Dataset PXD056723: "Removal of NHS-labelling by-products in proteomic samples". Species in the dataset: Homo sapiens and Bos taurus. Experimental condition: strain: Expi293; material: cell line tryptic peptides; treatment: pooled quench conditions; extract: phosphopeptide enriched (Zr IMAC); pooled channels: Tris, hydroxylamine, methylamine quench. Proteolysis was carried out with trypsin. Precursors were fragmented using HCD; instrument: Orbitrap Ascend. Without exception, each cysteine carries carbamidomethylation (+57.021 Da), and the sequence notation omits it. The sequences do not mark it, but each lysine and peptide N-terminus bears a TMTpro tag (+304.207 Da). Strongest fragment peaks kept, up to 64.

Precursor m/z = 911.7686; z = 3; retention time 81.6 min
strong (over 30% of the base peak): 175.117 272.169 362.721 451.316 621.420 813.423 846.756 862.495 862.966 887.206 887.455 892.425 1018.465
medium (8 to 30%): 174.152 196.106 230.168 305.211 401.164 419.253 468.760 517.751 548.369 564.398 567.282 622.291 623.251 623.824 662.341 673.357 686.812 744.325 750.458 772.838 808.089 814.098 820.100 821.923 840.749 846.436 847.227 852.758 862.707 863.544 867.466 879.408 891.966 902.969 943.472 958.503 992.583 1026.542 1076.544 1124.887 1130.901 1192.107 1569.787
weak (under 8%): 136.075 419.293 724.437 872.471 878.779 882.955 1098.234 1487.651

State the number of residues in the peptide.
Its length is 19 residues.

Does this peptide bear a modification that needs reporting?
Yes. Modification(s): phosphorylation on S7.

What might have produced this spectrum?
NENTEGS[Phospho]PQEDGVELEGLK
Confidence: 0.99

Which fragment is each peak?
305.211 cleaved tag, 401.164 internal-EDGV, 419.253 b1, 451.316 y1, 564.398 y2, 621.420 y3, 662.341 b3, 750.458 y4, 863.544 y5, 892.425 b5, 992.583 y6, 1018.465 b7-H3PO4, 1487.651 b11-H3PO4

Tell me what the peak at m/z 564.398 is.
The m/z 564.398 peak is y2, meaning the last 2 residues (LK), charge 1+.

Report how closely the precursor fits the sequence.
With a calculated m/z of 911.7752, the error comes to -7.3 ppm.